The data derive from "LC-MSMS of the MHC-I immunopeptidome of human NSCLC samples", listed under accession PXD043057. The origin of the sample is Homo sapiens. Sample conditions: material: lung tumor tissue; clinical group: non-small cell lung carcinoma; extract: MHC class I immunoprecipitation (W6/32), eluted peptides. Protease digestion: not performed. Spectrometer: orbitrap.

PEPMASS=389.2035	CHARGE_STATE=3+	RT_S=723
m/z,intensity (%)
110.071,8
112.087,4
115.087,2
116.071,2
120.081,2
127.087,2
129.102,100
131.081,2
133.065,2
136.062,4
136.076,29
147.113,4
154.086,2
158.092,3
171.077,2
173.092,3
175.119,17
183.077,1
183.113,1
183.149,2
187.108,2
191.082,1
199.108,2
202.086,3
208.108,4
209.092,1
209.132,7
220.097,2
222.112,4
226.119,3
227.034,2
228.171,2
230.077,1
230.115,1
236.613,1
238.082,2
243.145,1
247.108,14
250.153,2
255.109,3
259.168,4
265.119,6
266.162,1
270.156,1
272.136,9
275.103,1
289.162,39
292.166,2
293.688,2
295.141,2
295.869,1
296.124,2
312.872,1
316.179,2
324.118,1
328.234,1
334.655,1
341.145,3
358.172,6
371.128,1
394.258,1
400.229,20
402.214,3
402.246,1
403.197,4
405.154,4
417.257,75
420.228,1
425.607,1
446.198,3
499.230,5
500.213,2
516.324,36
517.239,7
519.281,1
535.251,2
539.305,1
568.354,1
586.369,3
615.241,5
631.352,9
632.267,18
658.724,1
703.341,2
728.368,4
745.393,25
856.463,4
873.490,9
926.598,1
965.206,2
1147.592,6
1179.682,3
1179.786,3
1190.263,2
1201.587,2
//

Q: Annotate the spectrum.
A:
175.119	y1
289.162	y2
417.257	y3
209.132	y3²⁺
516.324	y4
631.352	y5
316.179	y5²⁺
745.393	y6
873.490	y7
535.251	b4
158.092	y1-NH3
272.136	y2-NH3
400.229	y3-NH3
250.153	y4-NH3²⁺
728.368	y6-NH3
856.463	y7-NH3
275.103	b2-H2O
403.197	b3-H2O
517.239	b4-H2O
632.267	b5-H2O
265.119	a2
228.171	VK internal
230.077	ND internal
243.145	KN internal
292.166	YK internal
358.172	KND internal
112.087	R-NH3 immonium
136.076	Y immonium

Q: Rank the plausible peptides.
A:
  EYKNDVKNR 99%

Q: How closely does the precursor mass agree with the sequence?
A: Error in ppm: -0.1 (calculated m/z 389.2035).

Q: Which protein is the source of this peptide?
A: Lupus La protein (SSB, P05455), residues 103 to 111.

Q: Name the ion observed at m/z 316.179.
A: At m/z 316.179: y5²⁺, corresponding to the last 5 residues (DVKNR), charge 2+.

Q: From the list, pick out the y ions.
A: y1, y2, y3, y4, y5, y6 and y7.